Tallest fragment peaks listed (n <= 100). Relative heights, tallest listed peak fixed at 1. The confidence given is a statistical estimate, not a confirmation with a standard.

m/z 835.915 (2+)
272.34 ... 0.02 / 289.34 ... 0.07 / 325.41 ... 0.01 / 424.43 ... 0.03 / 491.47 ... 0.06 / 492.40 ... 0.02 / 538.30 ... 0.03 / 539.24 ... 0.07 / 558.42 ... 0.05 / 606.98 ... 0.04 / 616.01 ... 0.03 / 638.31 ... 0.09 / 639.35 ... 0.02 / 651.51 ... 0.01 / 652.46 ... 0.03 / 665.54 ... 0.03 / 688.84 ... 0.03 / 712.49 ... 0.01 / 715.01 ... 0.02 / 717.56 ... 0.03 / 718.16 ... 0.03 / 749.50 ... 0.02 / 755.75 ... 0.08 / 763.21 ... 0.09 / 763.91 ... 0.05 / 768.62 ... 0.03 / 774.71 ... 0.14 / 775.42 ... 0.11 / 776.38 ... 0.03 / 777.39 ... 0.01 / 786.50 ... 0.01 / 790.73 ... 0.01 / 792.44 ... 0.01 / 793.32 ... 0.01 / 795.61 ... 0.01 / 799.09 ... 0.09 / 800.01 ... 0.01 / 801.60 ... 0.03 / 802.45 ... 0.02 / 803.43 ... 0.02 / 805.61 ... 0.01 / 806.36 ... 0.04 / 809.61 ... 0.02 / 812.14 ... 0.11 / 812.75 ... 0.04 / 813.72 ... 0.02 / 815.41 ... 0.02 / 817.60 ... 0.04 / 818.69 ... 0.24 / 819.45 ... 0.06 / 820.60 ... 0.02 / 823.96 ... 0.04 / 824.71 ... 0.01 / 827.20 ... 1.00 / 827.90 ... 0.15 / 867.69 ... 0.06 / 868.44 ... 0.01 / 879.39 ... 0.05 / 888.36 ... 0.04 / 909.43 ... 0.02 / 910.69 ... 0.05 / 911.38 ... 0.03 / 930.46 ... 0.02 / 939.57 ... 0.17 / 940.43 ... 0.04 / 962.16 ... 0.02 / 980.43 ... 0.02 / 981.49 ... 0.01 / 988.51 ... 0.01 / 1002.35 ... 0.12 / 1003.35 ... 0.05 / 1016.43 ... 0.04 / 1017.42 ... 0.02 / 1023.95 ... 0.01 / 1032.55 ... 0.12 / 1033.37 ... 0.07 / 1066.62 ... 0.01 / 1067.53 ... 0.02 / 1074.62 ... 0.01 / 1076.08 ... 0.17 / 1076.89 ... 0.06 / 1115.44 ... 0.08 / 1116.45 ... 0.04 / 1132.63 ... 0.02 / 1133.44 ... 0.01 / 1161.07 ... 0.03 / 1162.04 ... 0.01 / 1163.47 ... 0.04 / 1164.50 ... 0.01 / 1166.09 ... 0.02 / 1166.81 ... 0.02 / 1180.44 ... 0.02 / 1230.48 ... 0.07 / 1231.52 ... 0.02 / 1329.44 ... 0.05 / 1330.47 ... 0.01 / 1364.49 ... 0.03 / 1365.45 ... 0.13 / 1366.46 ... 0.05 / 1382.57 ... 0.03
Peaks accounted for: 638.31 y5+ | 775.42 y6+ +H | 888.36 y7+ +L | 1002.35 y8+ +N | 1115.44 y9+ +I | 558.42 y9++ | 1230.48 y10+ +D | 616.01 y10++ | 665.54 y11++ +V | 1180.44 b10+ | 1382.57 b12+ +SD | 538.30 b5-H2O+ | 539.24 b5-NH3+ | 652.46 b6-NH3+ | 879.39 b8-NH3+ | 1016.43 b9-NH3+ | 1163.47 b10-NH3+ | 1364.49 b12-H2O+ | 1365.45 b12-NH3+ | 827.20 precursor-H2O++ | 827.90 precursor-NH3++ | 639.35 y5+ isotope | 776.38 y6+ isotope | 1003.35 y8+ isotope | 1017.42 b9-NH3+ isotope | 1116.45 y9+ isotope | 1164.50 b10-NH3+ isotope | 1231.52 y10+ isotope | 1366.46 b12-NH3+ isotope
ID: QNVVDINLHFSDNR
Certainty: 99%
Runners-up: nothing close
Calculated mass: 1669.8172 Da
Share of listed intensity explained: 47%
Cleavages seen: 9 of 13
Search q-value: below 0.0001
Protein's organism: Bemisia tabaci
Measured neutral mass: 1669.815 Da
Order not shown by the fragments: Q1-V3, S11-D12, N13-R14

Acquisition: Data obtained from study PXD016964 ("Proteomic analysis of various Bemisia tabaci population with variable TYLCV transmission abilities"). organism=Bemisia tabaci. Recorded for this sample: material: whole adult insects; medium: cotton seedlings. The sample was digested using trypsin. Instrument used: LTQ Orbitrap Velos. Fragments were measured at unit resolution, so match them within 0.5 m/z.